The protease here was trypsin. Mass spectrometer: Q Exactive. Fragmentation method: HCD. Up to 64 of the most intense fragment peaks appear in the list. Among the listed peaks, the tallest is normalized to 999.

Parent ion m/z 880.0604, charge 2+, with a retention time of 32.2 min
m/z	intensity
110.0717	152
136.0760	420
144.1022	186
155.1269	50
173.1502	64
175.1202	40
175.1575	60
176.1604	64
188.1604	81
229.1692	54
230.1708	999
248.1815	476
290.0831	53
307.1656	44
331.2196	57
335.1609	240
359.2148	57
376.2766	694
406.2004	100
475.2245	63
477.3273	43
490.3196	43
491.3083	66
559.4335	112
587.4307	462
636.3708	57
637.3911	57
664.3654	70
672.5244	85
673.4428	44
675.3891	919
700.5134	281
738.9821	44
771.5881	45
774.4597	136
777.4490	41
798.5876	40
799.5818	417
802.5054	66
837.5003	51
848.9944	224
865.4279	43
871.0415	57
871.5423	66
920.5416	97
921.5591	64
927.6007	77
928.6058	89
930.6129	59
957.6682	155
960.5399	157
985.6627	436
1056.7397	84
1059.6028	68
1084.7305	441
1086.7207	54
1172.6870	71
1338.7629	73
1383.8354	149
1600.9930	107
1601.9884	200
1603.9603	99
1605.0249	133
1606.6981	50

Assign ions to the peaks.
230.1708 (tag ion), 376.2766 (y1), 491.3083 (y2), 559.4335 (a1), 587.4307 (b1), 672.5244 (a2), 675.3891 (y4), 700.5134 (b2), 771.5881 (a3), 774.4597 (y5), 799.5818 (b3), 871.5423 (p-NH3++), 957.6682 (a4), 960.5399 (y6), 985.6627 (b4), 1056.7397 (a5), 1059.6028 (y7), 1084.7305 (b5), 1172.6870 (y8), 1383.8354 (b8)

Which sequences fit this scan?
(+229.16)-K(+229.16)LVWVPSDK(+229.16), 0.99

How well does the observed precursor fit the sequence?
+2.9 ppm, based on a calculated m/z of 880.0579.

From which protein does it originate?
Myosin-9 (MYH9, P35579), residues 30 to 38.

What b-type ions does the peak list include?
b1, b2, b3, b4, b5 and b8.